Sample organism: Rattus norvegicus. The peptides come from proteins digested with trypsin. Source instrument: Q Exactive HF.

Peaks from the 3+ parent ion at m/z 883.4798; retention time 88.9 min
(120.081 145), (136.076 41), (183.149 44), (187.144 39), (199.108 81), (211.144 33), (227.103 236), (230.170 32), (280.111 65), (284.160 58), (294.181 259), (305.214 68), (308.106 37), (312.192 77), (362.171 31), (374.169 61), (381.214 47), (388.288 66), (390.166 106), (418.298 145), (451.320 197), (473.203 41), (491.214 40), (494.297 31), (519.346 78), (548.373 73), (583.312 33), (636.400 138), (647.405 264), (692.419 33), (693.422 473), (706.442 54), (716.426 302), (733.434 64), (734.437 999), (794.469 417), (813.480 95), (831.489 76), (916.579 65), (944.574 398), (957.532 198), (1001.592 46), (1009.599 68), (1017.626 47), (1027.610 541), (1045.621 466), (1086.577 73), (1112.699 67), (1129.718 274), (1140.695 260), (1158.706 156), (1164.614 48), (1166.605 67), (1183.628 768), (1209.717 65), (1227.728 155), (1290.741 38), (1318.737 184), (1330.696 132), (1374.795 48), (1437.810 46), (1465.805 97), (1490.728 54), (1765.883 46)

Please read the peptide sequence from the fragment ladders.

Given a precursor m/z of 883.4798 and a charge of 3+, the neutral mass equals 2647.418 Da.

y ions: C-terminus first, starting mass water plus a proton (19.018):
y1 451.320: +432.302 = K(+304.21)
y3 636.400: +185.080 = possibly A + N, or G + Q
y4 693.422: +57.022 = G
y5 794.469: +101.047 = T
y6 957.532: +163.063 = Y
y7 1086.577: +129.045 = E
y8 1183.628: +97.051 = P
y9 1330.696: +147.068 = F
y10 1490.728: +160.032 = C(+57.02)
Step from the final y ion to the whole peptide (MH+): 1157.70 = a gap (residues unknown)

The b-ion series, read from the N-terminus, with a start of 1.007 (one proton):
b1 418.298: +417.291 = L/I with the terminal +304.21
b2 519.346: +101.048 = T
b3 647.405: +128.059 = Q
b4 734.437: +87.032 = S
b5 831.489: +97.052 = P
b6 944.574: +113.085 = L/I
b7 1045.621: +101.047 = T
b8 1158.706: +113.085 = L/I
b9 1318.737: +160.031 = C(+57.02)
b10 1465.805: +147.068 = F

What the steps support is [+304.2071]-LTQSPLTLC[+57.0215]FPEYTG<185.080>K[+304.2071]; they leave the rest open. L = Leu or Ile.

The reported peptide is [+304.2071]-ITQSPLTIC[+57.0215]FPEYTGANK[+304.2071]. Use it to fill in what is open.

AN weighs 185.080, for the gap of 185.080.
Peptide mass: 2647.418 Da (calculated).

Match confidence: almost certain
Explained peaks:
* 734.437 = b4
* 1183.628 = y8
* 1027.610 = b7-H2O
* 693.422 = y4
* 1045.621 = b7
* 794.469 = y5
* 944.574 = b6
* 716.426 = b4-H2O
* 647.405 = b3
* 1140.695 = b8-H2O
* 294.181 = internal PLT-H2O
* 227.103 = internal PE
* 957.532 = y6
* 451.320 = y1
* 1318.737 = b9
* 1158.706 = b8
* 418.298 = b1
* 120.081 = immonium F
* 636.400 = y3
* 1330.696 = y9
* 390.166 = internal PEY
* 1465.805 = b10
* 813.480 = b5-H2O
* 199.108 = internal PE-CO
* 519.346 = b2
* 312.192 = internal PLT
* 831.489 = b5
* 1086.577 = y7
* 305.214 = cleaved tag
* 1166.605 = y8-NH3
* 280.111 = internal C[+57.0215]F-CO
* 916.579 = a6
* 374.169 = internal FPE
* 1490.728 = y10
* 706.442 = a4
* 1017.626 = a7
* 1437.810 = a10
* 183.149 = internal PL-CO
* 136.076 = immonium Y
* 491.214 = internal PEYT
* 1290.741 = a9
* 308.106 = internal C[+57.0215]F
* 211.144 = internal PL
* 583.312 = y8-H2O++